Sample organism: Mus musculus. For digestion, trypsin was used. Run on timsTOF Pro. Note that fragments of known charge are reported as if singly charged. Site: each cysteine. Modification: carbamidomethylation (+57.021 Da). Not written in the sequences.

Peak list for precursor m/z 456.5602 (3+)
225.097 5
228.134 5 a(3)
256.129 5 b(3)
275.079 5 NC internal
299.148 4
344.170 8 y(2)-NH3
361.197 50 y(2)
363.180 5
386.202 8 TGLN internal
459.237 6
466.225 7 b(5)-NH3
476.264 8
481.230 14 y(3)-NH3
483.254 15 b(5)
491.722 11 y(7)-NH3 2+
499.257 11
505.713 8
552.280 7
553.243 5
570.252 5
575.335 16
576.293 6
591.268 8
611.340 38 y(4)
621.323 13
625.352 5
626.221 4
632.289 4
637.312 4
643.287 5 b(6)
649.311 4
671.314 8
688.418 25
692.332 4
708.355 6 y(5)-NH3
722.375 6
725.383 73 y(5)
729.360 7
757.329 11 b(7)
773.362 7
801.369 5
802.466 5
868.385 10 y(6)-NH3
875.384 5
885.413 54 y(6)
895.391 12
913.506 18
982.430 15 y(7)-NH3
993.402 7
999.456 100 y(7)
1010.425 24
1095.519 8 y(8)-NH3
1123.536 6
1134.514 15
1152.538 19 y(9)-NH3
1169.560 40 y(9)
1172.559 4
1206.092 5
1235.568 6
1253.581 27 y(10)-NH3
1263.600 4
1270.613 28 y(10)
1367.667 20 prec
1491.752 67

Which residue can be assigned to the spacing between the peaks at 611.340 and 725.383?
With a residue mass of 114.043, asparagine (N) matches the gap of 114.043.

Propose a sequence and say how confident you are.
1) PTGLNCNLHWR (confidence 0.99)

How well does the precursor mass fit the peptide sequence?
With a calculated m/z of 456.5594, the error comes to +1.7 ppm.

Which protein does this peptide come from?
Histone PARylation factor 1 (Hpf1, Q8CFE2), residues 97 to 107.